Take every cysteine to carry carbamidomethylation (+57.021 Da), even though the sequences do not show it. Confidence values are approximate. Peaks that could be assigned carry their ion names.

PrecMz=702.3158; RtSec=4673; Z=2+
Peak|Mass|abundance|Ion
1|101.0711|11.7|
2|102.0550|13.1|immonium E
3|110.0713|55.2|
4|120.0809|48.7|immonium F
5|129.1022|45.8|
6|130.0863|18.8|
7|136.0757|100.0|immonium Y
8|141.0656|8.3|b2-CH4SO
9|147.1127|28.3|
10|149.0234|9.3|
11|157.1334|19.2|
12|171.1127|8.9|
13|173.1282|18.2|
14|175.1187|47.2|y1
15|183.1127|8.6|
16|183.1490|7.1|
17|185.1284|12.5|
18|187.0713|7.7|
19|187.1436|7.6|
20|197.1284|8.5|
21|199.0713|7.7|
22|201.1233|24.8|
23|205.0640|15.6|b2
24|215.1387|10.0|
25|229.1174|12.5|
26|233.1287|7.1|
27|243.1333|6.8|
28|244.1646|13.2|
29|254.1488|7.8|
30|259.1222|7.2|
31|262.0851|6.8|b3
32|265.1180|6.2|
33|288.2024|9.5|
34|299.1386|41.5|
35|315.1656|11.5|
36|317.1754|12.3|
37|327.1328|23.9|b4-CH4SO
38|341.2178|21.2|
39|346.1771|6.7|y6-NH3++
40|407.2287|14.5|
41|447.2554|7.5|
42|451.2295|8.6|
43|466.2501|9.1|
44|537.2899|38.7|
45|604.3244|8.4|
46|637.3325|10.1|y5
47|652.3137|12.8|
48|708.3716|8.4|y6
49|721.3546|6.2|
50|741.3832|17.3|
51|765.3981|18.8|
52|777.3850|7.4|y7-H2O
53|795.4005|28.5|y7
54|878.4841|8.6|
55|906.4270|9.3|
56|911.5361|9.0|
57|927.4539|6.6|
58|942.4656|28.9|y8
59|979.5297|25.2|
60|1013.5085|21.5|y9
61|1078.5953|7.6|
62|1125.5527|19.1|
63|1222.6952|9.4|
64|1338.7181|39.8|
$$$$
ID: M(+15.99)GGEAFSAGYLER (99%)
Formula: C60H90N16O21S | Theoretical neutral mass: 1402.6187 Da | Error: -1.2 ppm | Source protein: Putative atlastin (G4VPP5) | Position in protein: 386-398

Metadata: The sample is from Schistosoma mansoni. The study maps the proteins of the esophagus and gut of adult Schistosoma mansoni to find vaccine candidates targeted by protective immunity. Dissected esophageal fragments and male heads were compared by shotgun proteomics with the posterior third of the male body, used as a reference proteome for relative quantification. Experimental condition: material: male posterior third (back end); time: adult, 45 days after mouse infection; sex: male. Protein digestion was performed with trypsin.